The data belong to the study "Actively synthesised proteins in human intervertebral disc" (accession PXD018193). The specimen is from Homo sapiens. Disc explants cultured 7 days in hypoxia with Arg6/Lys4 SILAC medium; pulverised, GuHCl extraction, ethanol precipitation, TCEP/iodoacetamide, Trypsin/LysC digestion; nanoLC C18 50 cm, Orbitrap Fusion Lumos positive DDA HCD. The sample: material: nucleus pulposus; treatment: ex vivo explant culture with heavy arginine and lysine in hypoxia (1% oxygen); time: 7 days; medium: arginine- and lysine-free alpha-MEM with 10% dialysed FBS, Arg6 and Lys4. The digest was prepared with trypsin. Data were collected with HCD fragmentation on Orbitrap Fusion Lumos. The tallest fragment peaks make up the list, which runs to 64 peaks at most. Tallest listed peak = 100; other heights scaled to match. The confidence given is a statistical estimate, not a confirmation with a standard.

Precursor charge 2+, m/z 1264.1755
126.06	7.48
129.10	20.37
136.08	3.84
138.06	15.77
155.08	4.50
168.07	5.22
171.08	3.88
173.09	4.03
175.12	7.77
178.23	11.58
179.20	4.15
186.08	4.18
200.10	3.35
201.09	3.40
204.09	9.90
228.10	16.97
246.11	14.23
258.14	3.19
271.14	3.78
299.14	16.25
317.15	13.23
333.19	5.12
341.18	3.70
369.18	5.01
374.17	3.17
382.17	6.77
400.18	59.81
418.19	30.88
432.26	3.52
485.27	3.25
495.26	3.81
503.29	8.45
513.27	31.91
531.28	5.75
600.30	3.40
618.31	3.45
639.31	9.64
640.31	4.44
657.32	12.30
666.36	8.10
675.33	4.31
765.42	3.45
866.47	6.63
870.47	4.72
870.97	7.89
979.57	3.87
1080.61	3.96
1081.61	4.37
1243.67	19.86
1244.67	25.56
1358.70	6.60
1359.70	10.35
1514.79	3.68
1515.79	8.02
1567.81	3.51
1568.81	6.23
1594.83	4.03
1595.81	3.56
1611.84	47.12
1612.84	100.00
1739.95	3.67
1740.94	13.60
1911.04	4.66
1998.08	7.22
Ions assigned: {"175.12": "y1 +R", "333.19": "y3 +TG", "432.26": "y4 +V", "503.29": "y5 +A", "666.36": "y6 +Y", "765.42": "y7 +V", "866.47": "y8 +T", "979.57": "y9 +I", "1080.61": "y10 +T", "1243.67": "y11 +Y", "1358.70": "y12 +D", "1514.79": "y14 +GV", "1611.84": "y15 +P", "1739.95": "y16 +K", "870.47": "y16^2+", "246.11": "b2 +(+57.02)-ST", "317.15": "b3 +A", "418.19": "b4 +T", "531.28": "b5 +I", "618.31": "b6 +S", "675.33": "b7 +G", "228.10": "b2-H2O", "299.14": "b3-H2O", "400.18": "b4-H2O", "513.27": "b5-H2O", "600.30": "b6-H2O", "657.32": "b7-H2O", "155.08": "int(PG)", "173.09": "int(TA)", "258.14": "int(ISG)", "369.18": "int(PGVD)", "136.08": "immonium Y", "870.97": "y16^2+ isotope", "1081.61": "y10 isotope", "1244.67": "y11 isotope", "1359.70": "y12 isotope"}
Putative IDs:
1) (+57.02)-STATISGLKPGVDYTITVYAVTGR (more likely than not, 75%)
Neutral mass: 2526.336 Da